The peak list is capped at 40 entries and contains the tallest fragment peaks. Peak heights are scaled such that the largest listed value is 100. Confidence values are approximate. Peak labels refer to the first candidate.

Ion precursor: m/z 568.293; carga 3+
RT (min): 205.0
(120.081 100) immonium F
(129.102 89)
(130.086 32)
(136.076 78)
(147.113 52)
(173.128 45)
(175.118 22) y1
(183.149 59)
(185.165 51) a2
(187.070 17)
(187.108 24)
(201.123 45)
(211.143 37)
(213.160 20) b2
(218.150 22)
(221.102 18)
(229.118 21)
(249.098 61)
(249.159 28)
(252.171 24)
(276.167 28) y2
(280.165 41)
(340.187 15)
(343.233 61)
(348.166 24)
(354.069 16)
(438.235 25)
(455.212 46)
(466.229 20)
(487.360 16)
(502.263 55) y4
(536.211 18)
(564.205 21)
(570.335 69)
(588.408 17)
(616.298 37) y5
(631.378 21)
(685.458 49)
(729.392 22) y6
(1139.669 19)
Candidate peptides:
1. VIEEAPSTFLNPETR (fairly confident)
Mods: none
Elemental formula: C75H119N19O26
Share of listed intensity explained: 23%
Backbone bonds with an ion: 6 of 14
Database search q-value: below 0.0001
Observed mass: 1701.857 Da

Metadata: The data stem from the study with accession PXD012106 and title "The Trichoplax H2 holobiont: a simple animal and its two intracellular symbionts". Sample source (organism): Trichoplax sp. H2. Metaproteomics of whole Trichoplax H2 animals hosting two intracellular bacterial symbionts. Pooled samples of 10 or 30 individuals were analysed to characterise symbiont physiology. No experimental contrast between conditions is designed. Experimental condition: material: whole animals. The sample was digested using trypsin. Run on Q Exactive, fragmented with HCD.